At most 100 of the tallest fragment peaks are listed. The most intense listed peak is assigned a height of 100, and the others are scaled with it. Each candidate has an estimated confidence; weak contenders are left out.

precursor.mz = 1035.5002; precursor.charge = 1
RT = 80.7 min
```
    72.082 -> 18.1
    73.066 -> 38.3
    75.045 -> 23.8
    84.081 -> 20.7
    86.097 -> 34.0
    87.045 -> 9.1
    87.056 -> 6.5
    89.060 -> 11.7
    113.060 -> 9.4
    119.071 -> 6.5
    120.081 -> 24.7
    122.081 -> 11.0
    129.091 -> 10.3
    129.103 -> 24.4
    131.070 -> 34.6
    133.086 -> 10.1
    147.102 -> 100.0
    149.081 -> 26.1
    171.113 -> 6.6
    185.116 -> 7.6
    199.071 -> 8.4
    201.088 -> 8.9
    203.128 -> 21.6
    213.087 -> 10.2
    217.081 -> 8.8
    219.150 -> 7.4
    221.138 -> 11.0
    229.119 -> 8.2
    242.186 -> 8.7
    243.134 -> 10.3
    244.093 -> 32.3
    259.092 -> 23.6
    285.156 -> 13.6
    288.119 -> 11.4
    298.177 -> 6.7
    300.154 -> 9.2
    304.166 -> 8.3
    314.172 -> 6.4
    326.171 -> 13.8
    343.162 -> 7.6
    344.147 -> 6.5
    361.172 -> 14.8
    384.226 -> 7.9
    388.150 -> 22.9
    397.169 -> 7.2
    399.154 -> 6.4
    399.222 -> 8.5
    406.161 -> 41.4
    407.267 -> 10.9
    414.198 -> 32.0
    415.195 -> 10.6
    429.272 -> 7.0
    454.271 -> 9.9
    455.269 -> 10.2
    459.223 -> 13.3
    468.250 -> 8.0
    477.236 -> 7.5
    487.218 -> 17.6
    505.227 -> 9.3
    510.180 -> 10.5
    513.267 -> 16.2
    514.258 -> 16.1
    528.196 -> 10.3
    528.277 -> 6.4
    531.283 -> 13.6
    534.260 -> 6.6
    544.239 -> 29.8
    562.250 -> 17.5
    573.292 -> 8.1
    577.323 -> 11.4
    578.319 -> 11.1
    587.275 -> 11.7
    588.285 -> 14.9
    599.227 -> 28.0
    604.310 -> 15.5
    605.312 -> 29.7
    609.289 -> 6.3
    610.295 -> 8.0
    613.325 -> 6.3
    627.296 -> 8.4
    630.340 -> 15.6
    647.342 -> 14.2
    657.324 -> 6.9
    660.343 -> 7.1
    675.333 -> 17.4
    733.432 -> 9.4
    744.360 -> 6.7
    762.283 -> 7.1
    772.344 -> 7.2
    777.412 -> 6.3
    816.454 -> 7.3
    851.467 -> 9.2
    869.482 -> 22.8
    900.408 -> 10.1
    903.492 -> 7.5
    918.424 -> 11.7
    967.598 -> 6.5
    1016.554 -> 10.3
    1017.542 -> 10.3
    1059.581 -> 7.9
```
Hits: {"EEFVGLNEV": 0.99}
Modified residues: none
Elemental formula: C46H70N10O17
Precursor error: +0.9 ppm
Bond coverage: 6 of 8
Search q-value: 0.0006
Species: Homo sapiens
Residues whose order the peaks leave open: N7-E8
Identified fragments:
  72.082 imm V
  86.097 imm L/I
  87.056 imm N
  120.081 imm F
  229.119 y2-H2O
  259.092 b2
  285.156 int GLN
  304.166 int FVG
  343.162 y3-H2O
  361.172 y3
  384.226 int VGLN
  406.161 b3
  414.198 int GLNE
  477.236 a4
  487.218 b4-H2O
  505.227 b4
  513.267 y5-H2O
  531.283 y5
  544.239 b5-H2O
  562.250 b5
  613.325 y6-NH3
  630.340 y6
  647.342 a6
  657.324 b6-H2O
  675.333 b6
  772.344 b7-NH3
  777.412 y7
  900.408 b8-H2O
  918.424 b8

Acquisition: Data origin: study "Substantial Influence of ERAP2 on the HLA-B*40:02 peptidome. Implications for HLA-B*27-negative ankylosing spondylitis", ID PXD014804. The analysed material came from Homo sapiens. No protease step here; the peptides were measured undigested. The mass spectrometer used was Q Exactive, with HCD as the fragmentation method.